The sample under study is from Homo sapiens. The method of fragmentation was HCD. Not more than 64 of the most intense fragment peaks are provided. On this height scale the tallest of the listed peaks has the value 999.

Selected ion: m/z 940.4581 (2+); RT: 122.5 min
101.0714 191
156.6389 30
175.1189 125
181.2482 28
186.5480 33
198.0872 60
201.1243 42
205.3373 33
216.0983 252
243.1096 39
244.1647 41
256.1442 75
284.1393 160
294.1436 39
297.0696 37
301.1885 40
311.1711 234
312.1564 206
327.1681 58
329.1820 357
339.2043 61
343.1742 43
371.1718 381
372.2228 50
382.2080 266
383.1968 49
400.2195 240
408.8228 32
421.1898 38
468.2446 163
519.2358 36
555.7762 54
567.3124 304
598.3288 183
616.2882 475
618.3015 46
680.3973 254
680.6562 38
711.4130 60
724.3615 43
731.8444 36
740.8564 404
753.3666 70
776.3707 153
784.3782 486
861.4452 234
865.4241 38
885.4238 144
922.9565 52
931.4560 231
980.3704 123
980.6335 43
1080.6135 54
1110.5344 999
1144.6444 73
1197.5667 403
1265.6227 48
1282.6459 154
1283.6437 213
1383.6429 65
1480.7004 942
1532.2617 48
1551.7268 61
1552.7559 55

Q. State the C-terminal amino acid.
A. The residue is arginine (R).

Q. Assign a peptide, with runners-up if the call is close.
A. QSLAPWSPQTPAPPC(cam)SR (0.99)

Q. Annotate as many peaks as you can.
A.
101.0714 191 a1+
156.6389 30 none
175.1189 125 y1+
181.2482 28 none
186.5480 33 none
198.0872 60 b2-H2O+
201.1243 42 int(SL)
205.3373 33 none
216.0983 252 b2+
243.1096 39 none
244.1647 41 none
256.1442 75 int(PW-CO)
284.1393 160 int(PW)
294.1436 39 none
297.0696 37 none
301.1885 40 a3+
311.1711 234 b3-H2O+
312.1564 206 b3-NH3+
327.1681 58 int(PQT)
329.1820 357 b3+
339.2043 61 none
343.1742 43 none
371.1718 381 int(PWS)
372.2228 50 a4+
382.2080 266 b4-H2O+
383.1968 49 b4-NH3+
400.2195 240 b4+
408.8228 32 none
421.1898 38 none
468.2446 163 none
519.2358 36 y4+
555.7762 54 y10++
567.3124 304 none
598.3288 183 none
616.2882 475 y5+
618.3015 46 none
680.3973 254 none
680.6562 38 none
711.4130 60 none
724.3615 43 none
731.8444 36 y13-H2O++
740.8564 404 y13++
753.3666 70 none
776.3707 153 y14++
784.3782 486 y7+
861.4452 234 none
865.4241 38 none
885.4238 144 y8+
922.9565 52 none
931.4560 231 precursor-H2O++
980.3704 123 none
980.6335 43 none
1080.6135 54 none
1110.5344 999 y10+
1144.6444 73 none
1197.5667 403 y11+
1265.6227 48 none
1282.6459 154 none
1283.6437 213 none
1383.6429 65 y12+
1480.7004 942 y13+
1532.2617 48 none
1551.7268 61 y14+
1552.7559 55 none